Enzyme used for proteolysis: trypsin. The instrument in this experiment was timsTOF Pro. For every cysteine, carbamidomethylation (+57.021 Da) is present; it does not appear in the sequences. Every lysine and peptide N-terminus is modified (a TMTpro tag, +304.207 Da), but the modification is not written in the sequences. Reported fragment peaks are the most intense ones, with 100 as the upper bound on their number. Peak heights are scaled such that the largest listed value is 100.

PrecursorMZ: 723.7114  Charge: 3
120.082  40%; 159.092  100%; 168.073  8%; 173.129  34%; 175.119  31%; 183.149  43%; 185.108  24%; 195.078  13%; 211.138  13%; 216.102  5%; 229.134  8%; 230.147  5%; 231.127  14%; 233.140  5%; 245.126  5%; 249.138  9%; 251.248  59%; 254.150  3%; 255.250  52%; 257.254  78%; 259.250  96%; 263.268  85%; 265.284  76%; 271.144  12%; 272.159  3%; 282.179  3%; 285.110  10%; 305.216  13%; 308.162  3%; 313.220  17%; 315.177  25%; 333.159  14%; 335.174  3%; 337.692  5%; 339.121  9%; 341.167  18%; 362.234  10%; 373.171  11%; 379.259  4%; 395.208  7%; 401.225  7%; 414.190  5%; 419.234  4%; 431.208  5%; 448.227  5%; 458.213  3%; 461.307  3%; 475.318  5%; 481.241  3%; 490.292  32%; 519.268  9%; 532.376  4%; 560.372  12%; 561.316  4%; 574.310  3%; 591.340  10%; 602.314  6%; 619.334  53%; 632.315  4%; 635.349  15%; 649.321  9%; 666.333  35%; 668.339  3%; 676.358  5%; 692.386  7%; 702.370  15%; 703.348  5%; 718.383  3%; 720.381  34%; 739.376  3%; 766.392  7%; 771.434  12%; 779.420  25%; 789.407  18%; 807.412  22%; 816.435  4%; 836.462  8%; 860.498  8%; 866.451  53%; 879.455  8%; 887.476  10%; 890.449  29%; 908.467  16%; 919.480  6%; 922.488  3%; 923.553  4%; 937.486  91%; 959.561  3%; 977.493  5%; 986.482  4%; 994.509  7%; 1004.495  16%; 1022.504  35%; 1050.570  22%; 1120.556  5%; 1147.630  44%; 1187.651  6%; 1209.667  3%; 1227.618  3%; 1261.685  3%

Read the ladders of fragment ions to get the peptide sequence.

The 3+ precursor ion, m/z 723.7114, has neutral mass 2168.112 Da.

For the y series, read from the C-terminus and start from water plus a proton (19.018):
y1 175.119: +156.101 = R
y3 448.227: +273.108 = a gap that could be C(+57.02) + L/I, or S + W
y4 519.268: +71.041 = A
y5 666.333: +147.065 = F
y6 779.420: +113.087 = L/I
y7 866.451: +87.031 = S
y8 937.486: +71.035 = A
y9 1050.570: +113.084 = L/I
y10 1147.630: +97.060 = P
Step from the final y ion to the whole peptide (MH+): 1021.49 = a gap that this step does not resolve

b ladder (N-terminus first), start = proton (1.007):
b1 362.234: +361.227 = G with the terminal +304.21
b2 490.292: +128.058 = Q
b3 619.334: +129.042 = E
b4 720.381: +101.047 = T
b5 807.412: +87.031 = S
b6 908.467: +101.055 = T
b7 1022.504: +114.037 = N

What the steps support is GQETSTNPLASLFA<273.108>R; they leave the rest open. Read L as L or I.

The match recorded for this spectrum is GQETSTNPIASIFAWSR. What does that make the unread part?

The gap of 273.108 is WS, calculated 273.111.
Its calculated mass is 2168.119 Da, and the precursor gives 2168.112.

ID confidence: very high, 99%
Annotation: [(175.119, "y(1)"), (448.227, "y(3)"), (519.268, "y(4)"), (666.333, "y(5)"), (779.420, "y(6)"), (866.451, "y(7)"), (937.486, "y(8)"), (1050.570, "y(9)"), (1147.630, "y(10)"), (574.310, "y(10)++"), (362.234, "b(1)"), (490.292, "b(2)"), (619.334, "b(3)"), (720.381, "b(4)"), (807.412, "b(5)"), (908.467, "b(6)"), (1022.504, "b(7)"), (245.126, "y(2)-NH3"), (431.208, "y(3)-NH3"), (216.102, "y(3)-NH3++"), (919.480, "y(8)-H2O"), (602.314, "b(3)-NH3"), (702.370, "b(4)-H2O"), (703.348, "b(4)-NH3"), (789.407, "b(5)-H2O"), (890.449, "b(6)-H2O"), (1004.495, "b(7)-H2O"), (591.340, "a(3)"), (692.386, "a(4)"), (994.509, "a(7)"), (254.150, "internal-IAS-H2O"), (272.159, "internal-IAS"), (282.179, "internal-PIA"), (120.082, "F immonium"), (159.092, "W immonium"), (305.216, "tag ion")]
Likely co-fragmented peptide: AVCMLSNTTAIAEAWAR, 3+, precursor 723.71. Ions: b(2) 475.318, y(5) 632.315, b(3) 635.349, b(4) 766.392, y(7) 816.435, y(8) 887.476